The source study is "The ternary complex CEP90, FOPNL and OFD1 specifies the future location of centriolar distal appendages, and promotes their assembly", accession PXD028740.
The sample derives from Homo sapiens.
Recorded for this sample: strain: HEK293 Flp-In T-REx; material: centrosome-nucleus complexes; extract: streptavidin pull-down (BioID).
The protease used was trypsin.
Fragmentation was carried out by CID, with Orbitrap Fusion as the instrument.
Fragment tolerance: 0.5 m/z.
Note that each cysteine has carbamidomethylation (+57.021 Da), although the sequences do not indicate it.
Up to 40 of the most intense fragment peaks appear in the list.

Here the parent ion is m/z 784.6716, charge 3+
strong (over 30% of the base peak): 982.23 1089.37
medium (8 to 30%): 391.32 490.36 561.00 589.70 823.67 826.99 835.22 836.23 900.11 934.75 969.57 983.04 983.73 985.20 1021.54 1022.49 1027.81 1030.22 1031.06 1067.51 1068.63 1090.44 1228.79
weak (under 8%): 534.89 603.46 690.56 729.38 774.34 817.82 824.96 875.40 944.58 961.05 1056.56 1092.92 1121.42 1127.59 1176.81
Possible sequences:
1. (+42.01)-MDTPPLSDSESESDESLVTDR, 0.90
Formula: C94H150N24O44S
Calculated monoisotopic mass: 2350.9958 Da
Precursor error: -1.2 ppm
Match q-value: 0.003
Protein: Probable rRNA-processing protein EBP2 (EBNA1BP2, Q99848)
Position in protein: 1-21
Neutral mass: 2350.993 Da
Order not fixed by the main ion series: M1-T3, P4-E12, D14-E15, T19-D20
Interpreted peaks: y3 391.32 | y4 490.36 | y5 603.46 | y6 690.56 | b16 2+ 875.40 | y8 934.75 | y18 2+ 982.23 | y9 1021.54 | b20 2+ 1089.37